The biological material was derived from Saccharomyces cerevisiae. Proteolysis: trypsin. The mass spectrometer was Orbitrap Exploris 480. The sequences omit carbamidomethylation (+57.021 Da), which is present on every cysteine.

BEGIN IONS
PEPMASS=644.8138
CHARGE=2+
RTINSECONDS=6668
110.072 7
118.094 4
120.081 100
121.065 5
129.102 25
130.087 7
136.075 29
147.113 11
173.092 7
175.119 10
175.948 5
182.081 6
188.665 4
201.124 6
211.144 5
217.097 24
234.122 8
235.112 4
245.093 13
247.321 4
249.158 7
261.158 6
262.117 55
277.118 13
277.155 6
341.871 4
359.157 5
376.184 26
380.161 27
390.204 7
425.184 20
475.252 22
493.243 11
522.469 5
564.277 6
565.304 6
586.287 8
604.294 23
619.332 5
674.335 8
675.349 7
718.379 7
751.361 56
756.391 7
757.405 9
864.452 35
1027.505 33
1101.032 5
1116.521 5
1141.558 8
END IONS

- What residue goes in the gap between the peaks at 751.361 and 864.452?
  For a gap of 113.091, the match is leucine or isoleucine (L/I), with residue mass 113.084.

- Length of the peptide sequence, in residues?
  It has 10 residues.

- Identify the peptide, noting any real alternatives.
    FNYLFEVNDK (confidence 0.99)

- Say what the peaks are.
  {"120.081": "imm(F)", "129.102": "y1-H2O", "130.087": "y1-NH3", "136.075": "imm(Y)", "147.113": "y1", "234.122": "a2", "245.093": "b2-NH3", "249.158": "YL-CO internal", "262.117": "b2", "277.118": "FE internal", "277.155": "YL internal", "359.157": "y3-NH3", "376.184": "y3", "390.204": "LFE internal", "425.184": "b3", "475.252": "y4", "586.287": "y5-H2O", "604.294": "y5", "751.361": "y6", "864.452": "y7", "1141.558": "y9"}